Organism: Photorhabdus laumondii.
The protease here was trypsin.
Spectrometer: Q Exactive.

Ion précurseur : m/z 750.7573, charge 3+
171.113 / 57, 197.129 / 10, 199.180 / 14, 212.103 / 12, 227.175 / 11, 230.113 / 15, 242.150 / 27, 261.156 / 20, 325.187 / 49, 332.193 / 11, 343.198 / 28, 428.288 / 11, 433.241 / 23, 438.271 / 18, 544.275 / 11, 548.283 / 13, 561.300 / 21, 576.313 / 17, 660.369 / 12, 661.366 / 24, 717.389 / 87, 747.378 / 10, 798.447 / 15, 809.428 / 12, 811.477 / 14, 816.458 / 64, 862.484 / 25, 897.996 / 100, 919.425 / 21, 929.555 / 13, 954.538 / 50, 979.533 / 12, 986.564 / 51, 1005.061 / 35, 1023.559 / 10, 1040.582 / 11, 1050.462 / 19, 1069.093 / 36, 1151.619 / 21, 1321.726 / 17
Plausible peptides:
  LGATIAQRPDQIGIVGVQTANK | 0.99
Monoisotopic mass: 2249.2492 Da
Error: +0.4 ppm
Matched intensity: 86%
Bond coverage: 19 of 21
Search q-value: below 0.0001
Stretches of unproven order: P9-D10, N21-K22
Ions assigned:
  171.11 b2
  212.10 int QT-H2O
  230.11 int QT
  242.15 b3
  261.16 y2
  325.19 b4-H2O
  332.19 y3
  343.20 b4
  433.24 y4
  438.27 b5-H2O
  544.28 y5-NH3
  561.30 y5
  576.31 b11^2
  660.37 y6
  661.37 b13^2
  717.39 y7
  798.45 y15^2
  811.48 b8
  816.46 y8
  862.48 y16^2
  898.00 y17^2
  954.54 y18^2
  986.56 y10
  1005.06 y19^2
  1023.56 b10
  1040.58 y20^2
  1069.09 y21^2
  1151.62 b11
  1321.73 b13